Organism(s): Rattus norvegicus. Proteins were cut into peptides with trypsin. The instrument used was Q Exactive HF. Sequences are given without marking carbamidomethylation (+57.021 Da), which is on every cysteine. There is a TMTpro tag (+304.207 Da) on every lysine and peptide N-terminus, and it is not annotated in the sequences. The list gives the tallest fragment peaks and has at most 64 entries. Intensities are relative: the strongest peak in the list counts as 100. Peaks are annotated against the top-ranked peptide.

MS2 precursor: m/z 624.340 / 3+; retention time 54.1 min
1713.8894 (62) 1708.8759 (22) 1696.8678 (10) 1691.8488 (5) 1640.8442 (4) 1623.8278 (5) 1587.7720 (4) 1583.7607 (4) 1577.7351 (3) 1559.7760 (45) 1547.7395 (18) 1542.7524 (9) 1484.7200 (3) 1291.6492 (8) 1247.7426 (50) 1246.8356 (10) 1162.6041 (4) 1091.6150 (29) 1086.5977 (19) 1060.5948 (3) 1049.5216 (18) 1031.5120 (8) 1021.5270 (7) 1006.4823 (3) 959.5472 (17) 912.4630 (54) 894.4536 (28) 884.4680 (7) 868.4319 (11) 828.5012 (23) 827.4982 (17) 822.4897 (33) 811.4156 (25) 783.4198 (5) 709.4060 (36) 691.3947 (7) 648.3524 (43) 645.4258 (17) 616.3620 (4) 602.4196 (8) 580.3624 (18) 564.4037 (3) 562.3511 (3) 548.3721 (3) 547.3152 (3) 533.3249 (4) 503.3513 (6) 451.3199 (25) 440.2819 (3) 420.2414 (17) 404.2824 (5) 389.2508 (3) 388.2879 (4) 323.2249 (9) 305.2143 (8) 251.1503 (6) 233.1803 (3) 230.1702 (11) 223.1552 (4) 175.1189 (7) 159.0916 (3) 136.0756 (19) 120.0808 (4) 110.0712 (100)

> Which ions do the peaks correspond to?
Imm-H (110.07) | Imm-Y (136.08) | int. HL-CO (223.16) | int. HL (251.15) | cleaved tag (305.21) | b1 (420.24) | y1 (451.32) | b2 (533.32) | y2-H2O (562.35) | y2 (580.36) | b3 (648.35) | y3-H2O (691.39) | y3 (709.41) | a4 (783.42) | b4 (811.42) | y4 (822.49) | a5 (884.47) | b5-H2O (894.45) | b5 (912.46) | y5 (959.55) | a6 (1021.53) | b6-H2O (1031.51) | b6 (1049.52) | y6 (1060.59) | b7 (1162.60) | b8 (1291.65)

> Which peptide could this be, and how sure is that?
DLDYTHLEEK
Estimated probability: 99%

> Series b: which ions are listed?
b1, b2, b3, b4, b5, b6, b7 and b8.

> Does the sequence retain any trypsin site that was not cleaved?
The peptide contains none.